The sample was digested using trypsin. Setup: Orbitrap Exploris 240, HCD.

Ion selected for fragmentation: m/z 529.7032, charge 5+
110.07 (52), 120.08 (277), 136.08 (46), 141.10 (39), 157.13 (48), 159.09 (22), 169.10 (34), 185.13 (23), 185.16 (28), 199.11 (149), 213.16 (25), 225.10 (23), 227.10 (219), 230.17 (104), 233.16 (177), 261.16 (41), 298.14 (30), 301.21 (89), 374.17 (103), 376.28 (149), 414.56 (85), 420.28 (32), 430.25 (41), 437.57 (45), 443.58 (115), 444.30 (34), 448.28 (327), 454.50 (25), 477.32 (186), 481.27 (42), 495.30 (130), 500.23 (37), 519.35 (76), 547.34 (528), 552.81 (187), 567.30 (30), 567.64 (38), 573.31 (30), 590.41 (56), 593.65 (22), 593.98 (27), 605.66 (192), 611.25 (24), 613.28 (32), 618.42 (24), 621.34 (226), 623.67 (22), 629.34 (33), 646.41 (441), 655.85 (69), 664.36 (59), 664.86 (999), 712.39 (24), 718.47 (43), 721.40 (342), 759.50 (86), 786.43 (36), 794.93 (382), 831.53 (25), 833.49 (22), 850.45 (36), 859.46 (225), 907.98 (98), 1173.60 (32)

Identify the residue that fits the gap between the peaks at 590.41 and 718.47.
The peaks are 128.06 apart, matching glutamine (Q) with residue mass 128.06.

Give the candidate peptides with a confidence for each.
1) [+229.1629]-AFVVLAPEFLSHDRDQLTK[+229.1629] 99%

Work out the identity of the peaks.
* 110.07 = Imm-H
* 120.08 = Imm-F
* 141.10 = int AP-CO
* 157.13 = int LA-CO
* 169.10 = int AP
* 185.13 = int LA
* 185.16 = int VL-CO
* 199.11 = int PE-CO
* 213.16 = int VL
* 225.10 = int SH
* 227.10 = int PE
* 230.17 = tag ion
* 233.16 = int FL-CO
* 261.16 = int FL
* 298.14 = int APE
* 301.21 = b1
* 374.17 = int PEF
* 376.28 = y1
* 414.56 = y8+++
* 420.28 = a2
* 443.58 = y9+++
* 448.28 = b2
* 477.32 = y2
* 481.27 = y10+++
* 495.30 = y6++
* 519.35 = a3
* 547.34 = b3
* 552.81 = y7++
* 573.31 = y12+++
* 590.41 = y3
* 605.66 = y13+++
* 618.42 = a4
* 621.34 = y8++
* 629.34 = y14+++
* 646.41 = b4
* 655.85 = y9-H2O++
* 664.86 = y9++
* 712.39 = y10-H2O++
* 718.47 = y4
* 721.40 = y10++
* 759.50 = b5
* 786.43 = y11-NH3++
* 794.93 = y11++
* 833.49 = y5
* 850.45 = y12-H2O++
* 859.46 = y12++
* 907.98 = y13++

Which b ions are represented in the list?
b1, b2, b3, b4 and b5.

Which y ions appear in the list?
y1, y2, y3, y4, y5, y6, y7, y8, y9, y10, y11, y12, y13 and y14.

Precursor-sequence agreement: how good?
A theoretical m/z of 529.7031 puts the error at +0.2 ppm.

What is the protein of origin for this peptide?
Acyl-coenzyme A synthetase ACSM2, mitochondrial (Acsm2, Q8K0L3), residues 508 to 526.